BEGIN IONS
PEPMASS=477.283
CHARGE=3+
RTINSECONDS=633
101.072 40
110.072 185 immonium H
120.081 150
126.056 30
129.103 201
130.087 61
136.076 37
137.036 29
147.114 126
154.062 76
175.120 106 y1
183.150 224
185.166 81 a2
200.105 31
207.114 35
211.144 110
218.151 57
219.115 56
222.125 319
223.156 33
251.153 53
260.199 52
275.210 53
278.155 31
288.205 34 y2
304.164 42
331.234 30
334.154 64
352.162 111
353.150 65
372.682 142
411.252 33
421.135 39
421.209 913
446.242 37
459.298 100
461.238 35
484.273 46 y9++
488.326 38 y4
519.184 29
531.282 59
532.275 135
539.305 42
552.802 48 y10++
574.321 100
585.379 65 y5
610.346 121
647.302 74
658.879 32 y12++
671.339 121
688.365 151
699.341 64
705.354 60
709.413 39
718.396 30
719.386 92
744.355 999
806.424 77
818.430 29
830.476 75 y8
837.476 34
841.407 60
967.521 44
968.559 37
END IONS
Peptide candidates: {"IVIHHSASPTVLR": "fairly high, 90%"}
Mods: none; Elemental formula: C64H108N20O17; Calculated mass: 1428.8201 Da; Cleavages seen: 8 of 12; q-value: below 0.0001; Protein match: Animal peptidoglycan recognition proteins homologous to Bacteriophage T3 lysozyme (DEACI_2075, A0A8S0VYL6); Taxon: Acididesulfobacillus acetoxydans; Precursor neutral mass: 1428.827 Da; Residues whose order the peaks leave open: V2-I3, S6-S8, T10-V11
Probably mixed in: LPPDVEER/2 at m/z 477.75, with 211.14 is b2 | 304.16 is y2 | 532.28 is y4 | 647.30 is y5 | 744.36 is y6 | 841.41 is y7

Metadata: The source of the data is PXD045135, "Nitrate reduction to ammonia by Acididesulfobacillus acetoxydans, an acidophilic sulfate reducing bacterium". The sample was obtained from Acididesulfobacillus acetoxydans. Experimental condition: strain: DSM 29876; material: cells; medium: anoxic basal medium with glycerol and yeast extract; time: mid-exponential phase; treatment: nitrate as electron acceptor (20 mM nitrate). enzyme=trypsin. Instrument: Orbitrap Exploris 480; fragmentation: HCD.